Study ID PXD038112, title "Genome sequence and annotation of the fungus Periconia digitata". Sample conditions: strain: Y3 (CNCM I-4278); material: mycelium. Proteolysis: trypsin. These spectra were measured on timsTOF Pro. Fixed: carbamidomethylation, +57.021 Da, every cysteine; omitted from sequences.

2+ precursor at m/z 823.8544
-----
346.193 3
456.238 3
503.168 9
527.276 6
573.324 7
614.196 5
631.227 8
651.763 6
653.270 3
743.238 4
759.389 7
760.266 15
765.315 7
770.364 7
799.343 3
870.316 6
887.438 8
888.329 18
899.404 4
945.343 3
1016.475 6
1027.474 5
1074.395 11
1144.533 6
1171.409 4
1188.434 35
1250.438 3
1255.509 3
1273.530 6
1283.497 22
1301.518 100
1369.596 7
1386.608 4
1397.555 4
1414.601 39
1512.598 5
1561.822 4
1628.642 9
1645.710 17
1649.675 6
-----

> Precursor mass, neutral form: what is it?
The value is 1645.694 Da, the product of (m/z − 1.00728) and 2.

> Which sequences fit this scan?
- DNSGEGAEQGENLIDV: 0.99

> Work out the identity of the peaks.
ion	m/z
b13	1301.518
b14	1414.601
b12	1188.434
b13-H2O	1283.497
b9	888.329
b8	760.266
b11	1074.395
b5	503.168
y8	887.438
b7	631.227
y5	573.324
y7	759.389
b9-H2O	870.316
y11	1144.533
y9	1016.475
b15-NH3	1512.598
b7-NH3	614.196
b8-NH3	743.238
a14	1386.608
b14-NH3	1397.555
b12-NH3	1171.409
b10	945.343
y3	346.193

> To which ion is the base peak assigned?
The ion at m/z 1301.518 is b13, corresponding to the first 13 residues (DNSGEGAEQGENL), charge 1+.

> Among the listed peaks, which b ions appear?
b5, b7, b8, b9, b10, b11, b12, b13 and b14.

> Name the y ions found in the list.
y3, y5, y7, y8, y9 and y11.